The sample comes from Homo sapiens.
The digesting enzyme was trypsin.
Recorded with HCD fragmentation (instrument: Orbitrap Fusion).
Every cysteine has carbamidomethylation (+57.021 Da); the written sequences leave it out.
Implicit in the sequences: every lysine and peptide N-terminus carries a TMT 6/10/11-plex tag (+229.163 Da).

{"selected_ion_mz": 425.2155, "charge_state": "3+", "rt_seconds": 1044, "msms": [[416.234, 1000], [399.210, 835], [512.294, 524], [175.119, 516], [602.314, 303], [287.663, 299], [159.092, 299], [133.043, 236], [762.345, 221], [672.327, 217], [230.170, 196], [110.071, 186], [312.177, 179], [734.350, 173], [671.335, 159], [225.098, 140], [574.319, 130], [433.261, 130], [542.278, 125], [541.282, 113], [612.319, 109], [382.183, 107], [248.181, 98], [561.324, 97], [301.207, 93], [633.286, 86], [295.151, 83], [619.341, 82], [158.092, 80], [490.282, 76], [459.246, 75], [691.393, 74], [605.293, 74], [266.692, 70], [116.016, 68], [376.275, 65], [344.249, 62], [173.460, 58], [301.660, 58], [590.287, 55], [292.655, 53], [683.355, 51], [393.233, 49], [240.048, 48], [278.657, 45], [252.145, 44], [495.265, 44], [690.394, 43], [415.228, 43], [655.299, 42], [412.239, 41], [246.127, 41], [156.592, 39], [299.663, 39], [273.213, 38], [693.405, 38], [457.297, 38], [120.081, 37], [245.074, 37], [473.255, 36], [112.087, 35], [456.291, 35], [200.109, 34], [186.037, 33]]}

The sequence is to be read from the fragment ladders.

Precursor m/z = 425.2155, charge = 3+, neutral mass = 1272.625 Da.

Reading the y ions from the C-terminus, with water plus a proton (19.018) as the start:
y1 175.119: +156.101 = R
y2 312.177: +137.058 = H
y3 399.210: +87.033 = S
y4 512.294: +113.084 = L/I
y5 672.327: +160.033 = C(+57.02)
Step from the final y ion to the whole peptide (MH+): 601.30 = a gap consistent with W + W, after taking off the terminal +229.16

The b series is read from the N-terminus and starts from a proton (1.007):
b1 301.207: +300.200 = A with the terminal +229.16
b2 416.234: +115.027 = D
b3 602.314: +186.080 = W
b4 762.345: +160.031 = C(+57.02)

The peptide in the match is ADWCISHR, at 1272.624 Da by calculation. Caveat: nothing in these steps tells L from I.

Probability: 0.99
Fragment matches: 175.119 = y1 +R | 312.177 = y2 +H | 156.592 = y2(2+) | 399.210 = y3 +S | 200.109 = y3(2+) | 512.294 = y4 +I | 672.327 = y5 +C | 301.207 = b1 +A | 416.234 = b2 +D | 602.314 = b3 +W | 762.345 = b4 +C | 158.092 = y1-17 | 295.151 = y2-17 | 382.183 = y3-17 | 495.265 = y4-17 | 655.299 = y5-17 | 273.213 = a1 | 574.319 = a3 | 734.350 = a4 | 225.098 = internal-SH | 110.071 = imm H | 112.087 = imm R-17 | 133.043 = imm C(cam) | 159.092 = imm W | 230.170 = intact tag